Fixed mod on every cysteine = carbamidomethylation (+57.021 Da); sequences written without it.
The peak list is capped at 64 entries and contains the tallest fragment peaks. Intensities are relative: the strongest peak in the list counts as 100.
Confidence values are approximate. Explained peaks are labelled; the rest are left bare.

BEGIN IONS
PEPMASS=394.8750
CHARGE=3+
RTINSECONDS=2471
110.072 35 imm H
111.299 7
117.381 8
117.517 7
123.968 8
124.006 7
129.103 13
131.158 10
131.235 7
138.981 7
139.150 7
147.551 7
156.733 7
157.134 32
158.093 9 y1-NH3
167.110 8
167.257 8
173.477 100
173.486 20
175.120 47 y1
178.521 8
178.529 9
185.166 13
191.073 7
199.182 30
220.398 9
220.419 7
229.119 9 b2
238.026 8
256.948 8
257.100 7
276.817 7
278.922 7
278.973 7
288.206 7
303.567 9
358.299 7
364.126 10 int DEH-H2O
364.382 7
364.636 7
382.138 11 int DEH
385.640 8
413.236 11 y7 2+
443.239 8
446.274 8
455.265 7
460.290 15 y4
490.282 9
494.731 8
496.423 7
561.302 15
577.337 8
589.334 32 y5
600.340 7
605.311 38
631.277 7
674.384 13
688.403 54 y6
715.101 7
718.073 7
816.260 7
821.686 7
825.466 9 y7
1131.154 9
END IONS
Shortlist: {"LDEHVELATR": 0.99}
PTMs: none; Theoretical neutral mass: 1181.6041 Da; Precursor mass error: -0.7 ppm; Explained intensity: 28%; Backbone bonds with an ion: 6 of 9; Source protein: Phosphoenolpyruvate synthase (DVU_1833, Q72B07); Organism: Nitratidesulfovibrio vulgaris

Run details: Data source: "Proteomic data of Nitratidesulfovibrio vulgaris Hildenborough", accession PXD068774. The sample analysed here came from Nitratidesulfovibrio vulgaris str. Hildenborough. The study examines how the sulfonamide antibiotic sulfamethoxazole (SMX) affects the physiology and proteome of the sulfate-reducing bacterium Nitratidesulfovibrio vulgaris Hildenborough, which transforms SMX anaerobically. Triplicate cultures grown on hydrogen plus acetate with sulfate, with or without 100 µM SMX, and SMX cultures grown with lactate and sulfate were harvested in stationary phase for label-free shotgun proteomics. Peptides were produced with trypsin as the protease. These are HCD spectra acquired on Orbitrap Fusion.